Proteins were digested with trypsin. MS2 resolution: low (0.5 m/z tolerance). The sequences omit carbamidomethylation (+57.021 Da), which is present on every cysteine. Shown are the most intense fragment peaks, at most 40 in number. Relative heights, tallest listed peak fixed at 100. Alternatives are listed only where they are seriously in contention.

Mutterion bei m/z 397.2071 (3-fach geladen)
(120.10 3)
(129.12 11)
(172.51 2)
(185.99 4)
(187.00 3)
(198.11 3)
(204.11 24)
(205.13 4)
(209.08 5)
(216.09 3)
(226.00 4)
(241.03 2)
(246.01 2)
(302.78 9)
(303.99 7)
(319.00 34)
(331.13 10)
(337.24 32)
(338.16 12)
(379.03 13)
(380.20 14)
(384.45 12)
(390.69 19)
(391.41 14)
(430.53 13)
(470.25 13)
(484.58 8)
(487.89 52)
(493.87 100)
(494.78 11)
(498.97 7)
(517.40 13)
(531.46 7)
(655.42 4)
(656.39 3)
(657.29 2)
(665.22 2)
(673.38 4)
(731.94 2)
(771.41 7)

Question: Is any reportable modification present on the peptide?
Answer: Nope.

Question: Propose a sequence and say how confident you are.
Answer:
- SKDSVPKEDGK	almost certain

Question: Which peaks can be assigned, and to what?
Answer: 129.12 (y1-H2O), 198.11 (b2-H2O), 204.11 (y2), 216.09 (b2), 319.00 (y3), 331.13 (b3), 337.24 (y6++), 391.41 (parent-H2O+++), 430.53 (y8++), 487.89 (y9++), 493.87 (b9++), 517.40 (b5), 673.38 (y6)

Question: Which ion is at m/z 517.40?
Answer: mz=517.40; ion=b5; description=the first 5 residues (SKDSV), charge 1+

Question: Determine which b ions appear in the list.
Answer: b2, b3, b5 and b9.

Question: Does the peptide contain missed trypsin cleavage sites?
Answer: Yes: after K2 and K7 (2 in all).